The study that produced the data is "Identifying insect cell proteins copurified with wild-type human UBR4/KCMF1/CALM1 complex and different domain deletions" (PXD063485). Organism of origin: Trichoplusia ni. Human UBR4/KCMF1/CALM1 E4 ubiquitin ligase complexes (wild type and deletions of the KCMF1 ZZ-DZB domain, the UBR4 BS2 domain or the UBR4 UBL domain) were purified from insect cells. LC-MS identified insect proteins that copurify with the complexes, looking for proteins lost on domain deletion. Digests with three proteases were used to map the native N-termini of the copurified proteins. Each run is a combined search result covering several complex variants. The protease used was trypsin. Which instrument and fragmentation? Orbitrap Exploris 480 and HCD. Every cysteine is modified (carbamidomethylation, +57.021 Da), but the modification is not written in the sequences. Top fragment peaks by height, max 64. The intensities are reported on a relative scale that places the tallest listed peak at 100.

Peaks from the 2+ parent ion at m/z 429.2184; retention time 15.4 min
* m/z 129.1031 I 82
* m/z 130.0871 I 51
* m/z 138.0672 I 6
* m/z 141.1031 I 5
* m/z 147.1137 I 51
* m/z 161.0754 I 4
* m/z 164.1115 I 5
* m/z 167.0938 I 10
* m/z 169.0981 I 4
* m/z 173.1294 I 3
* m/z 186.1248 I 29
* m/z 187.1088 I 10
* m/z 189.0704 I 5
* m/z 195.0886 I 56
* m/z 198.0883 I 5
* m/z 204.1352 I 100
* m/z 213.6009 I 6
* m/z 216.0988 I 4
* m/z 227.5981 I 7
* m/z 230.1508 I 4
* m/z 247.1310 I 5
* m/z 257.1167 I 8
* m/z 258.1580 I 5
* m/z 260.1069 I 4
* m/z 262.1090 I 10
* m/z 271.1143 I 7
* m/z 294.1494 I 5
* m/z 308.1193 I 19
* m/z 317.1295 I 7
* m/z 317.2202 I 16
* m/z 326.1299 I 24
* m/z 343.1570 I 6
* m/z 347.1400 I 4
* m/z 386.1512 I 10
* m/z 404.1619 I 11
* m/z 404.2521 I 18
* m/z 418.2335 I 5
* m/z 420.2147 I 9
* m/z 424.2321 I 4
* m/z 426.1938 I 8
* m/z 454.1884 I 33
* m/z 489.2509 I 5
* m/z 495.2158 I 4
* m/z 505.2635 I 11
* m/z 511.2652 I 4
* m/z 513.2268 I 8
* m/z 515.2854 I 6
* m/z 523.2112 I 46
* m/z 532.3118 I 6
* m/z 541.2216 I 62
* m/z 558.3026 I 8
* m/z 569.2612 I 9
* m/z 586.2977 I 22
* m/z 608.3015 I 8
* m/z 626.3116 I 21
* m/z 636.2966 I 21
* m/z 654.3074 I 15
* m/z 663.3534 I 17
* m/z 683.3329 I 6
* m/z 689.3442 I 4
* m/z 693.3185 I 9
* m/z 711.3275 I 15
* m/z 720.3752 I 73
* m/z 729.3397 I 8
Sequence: HGMQSLGK
Confidence: 99%
Chemical formula: C35H60N12O11S | Share of listed intensity explained: 84% | Backbone bonds with an ion: 7 of 7
Marked peaks: 204.1352: y2 | 129.1031: y1-H2O | 720.3752: y7 | 541.2216: b5 | 195.0886: b2 | 147.1137: y1 | 130.0871: y1-NH3 | 523.2112: b5-H2O | 454.1884: b4 | 186.1248: y2-H2O | 326.1299: b3 | 636.2966: b6-H2O | 626.3116: a6 | 308.1193: b3-H2O | 404.2521: y4 | 663.3534: y6 | 317.2202: y3 | 654.3074: b6 | 711.3275: b7 | 404.1619: int(GMQS) | 187.1088: y2-NH3 | 167.0938: a2 | 262.1090: b5-H2O²⁺ | 420.2147: p-H2O²⁺ | 693.3185: b7-H2O | 426.1938: a4 | 513.2268: a5 | 317.1295: int(GMQ) | 227.5981: b4²⁺ | 271.1143: b5²⁺ | 683.3329: a7 | 532.3118: y5 | 515.2854: y5-NH3 | 198.0883: int(QS-H2O) | 189.0704: int(GM) | 260.1069: int(MQ) | 347.1400: int(MQS) | 161.0754: int(GM-CO) | 216.0988: int(QS)